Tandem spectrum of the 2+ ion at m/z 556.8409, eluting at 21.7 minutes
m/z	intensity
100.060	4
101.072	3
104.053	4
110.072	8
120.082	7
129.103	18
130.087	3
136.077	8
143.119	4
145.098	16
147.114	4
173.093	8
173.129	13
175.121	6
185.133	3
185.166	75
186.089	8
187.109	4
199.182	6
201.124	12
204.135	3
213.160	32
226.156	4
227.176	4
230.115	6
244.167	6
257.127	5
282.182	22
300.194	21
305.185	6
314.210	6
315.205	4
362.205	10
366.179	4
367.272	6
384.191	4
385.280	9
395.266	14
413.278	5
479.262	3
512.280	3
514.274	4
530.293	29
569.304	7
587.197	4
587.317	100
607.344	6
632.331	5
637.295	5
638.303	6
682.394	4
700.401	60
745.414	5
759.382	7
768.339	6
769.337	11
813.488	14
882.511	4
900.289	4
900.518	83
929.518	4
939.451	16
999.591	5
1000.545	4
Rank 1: LVSLIGPAGTGK - 0.99
Formula: C50H89N13O15
Theoretical neutral mass: 1111.6601 Da
Mass error: +6.4 ppm
Bonds covered: 10 of 11
From protein: PIN domain protein (DEACI_1044, A0A8S0WWM7)
Protein's organism: Acididesulfobacillus acetoxydans
Residues the ladder does not order: P7-A8
Annotation: 587.317 y7, 900.518 y10, 185.166 a2, 700.401 y8, 213.160 b2, 530.293 y6, 282.182 b3-H2O, 300.194 b3, 129.103 y1-H2O, 395.266 b4-H2O, 813.488 y9, 173.129 int(SL-CO), 201.124 int(SL), 362.205 y4, 385.280 a4, 569.304 y7-H2O, 199.182 int(LI-CO), 305.185 y3, 230.115 int(AGT), 314.210 int(SLI), 999.591 y11, 413.278 b4, 227.176 int(LI), 147.114 y1, 384.191 int(PAGTG), 682.394 y8-H2O, 882.511 y10-H2O, 187.109 y2-NH3, 204.135 y2, 130.087 y1-NH3, 512.280 y6-H2O

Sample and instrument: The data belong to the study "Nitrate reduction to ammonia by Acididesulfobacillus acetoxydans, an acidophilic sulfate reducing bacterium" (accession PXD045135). The sample is from Acididesulfobacillus acetoxydans. Sample details: strain: DSM 29876; material: cells; medium: anoxic basal medium with glycerol and yeast extract; time: mid-exponential phase; treatment: nitrate as electron acceptor (20 mM nitrate). The digest was prepared with trypsin. How were the spectra acquired? On Orbitrap Exploris 480, using HCD.